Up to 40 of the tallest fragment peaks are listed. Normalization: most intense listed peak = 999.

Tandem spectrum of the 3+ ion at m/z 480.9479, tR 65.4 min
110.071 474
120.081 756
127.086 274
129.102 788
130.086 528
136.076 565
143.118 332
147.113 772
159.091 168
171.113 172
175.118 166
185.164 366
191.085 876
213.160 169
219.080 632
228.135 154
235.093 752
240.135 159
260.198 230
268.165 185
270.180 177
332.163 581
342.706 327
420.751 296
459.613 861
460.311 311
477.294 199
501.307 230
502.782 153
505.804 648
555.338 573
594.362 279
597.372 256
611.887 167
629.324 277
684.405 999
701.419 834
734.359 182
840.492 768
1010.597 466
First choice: M[Oxidation]ALVGLGVSHSILK
Match probability: 0.99
Alternatives: none found
Mods: oxidation on M1 | Explained intensity: 74% | From protein: Cytochrome b-c1 complex subunit 2, mitochondrial (Uqcrc2, P32551) | Protein positions: 217-230 | Measured neutral mass: 1439.822 Da | Stretches of unproven order: M1-A2, G7-V8, S11-I12
Ion assignments: H immonium = 110.07; y1-H2O = 129.10; y1-NH3 = 130.09; internal GL-CO = 143.12; y1 = 147.11; internal GL = 171.11; internal LV-CO = 185.16; a2 = 191.09; internal LV = 213.16; b2 = 219.08; internal GLG = 228.14; y2 = 260.20; b3-CH4SO = 268.17; internal LVG = 270.18; b3 = 332.16; y6++ = 342.71; y8++ = 420.75; parent-CH4SO+++ = 459.61; y4 = 460.31; y9++ = 477.29; y10++ = 505.80; y11++ = 555.34; b7-CH4SO = 594.36; y5 = 597.37; y12++ = 611.89; y6 = 684.41; y8 = 840.49; y10 = 1010.60

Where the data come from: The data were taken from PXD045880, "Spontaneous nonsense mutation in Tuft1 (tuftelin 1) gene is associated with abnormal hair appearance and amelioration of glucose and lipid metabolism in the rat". The sample was obtained from Rattus norvegicus. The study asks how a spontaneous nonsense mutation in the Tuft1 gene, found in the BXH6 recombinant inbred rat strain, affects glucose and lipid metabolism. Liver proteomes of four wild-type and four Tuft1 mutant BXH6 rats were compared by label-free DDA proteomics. The sample: strain: BXH6 recombinant inbred; material: liver; genotype: Tuft1 nonsense mutant. The protein sample was treated with trypsin for digestion. Instrument: Orbitrap Exploris 480 (fragmentation by HCD).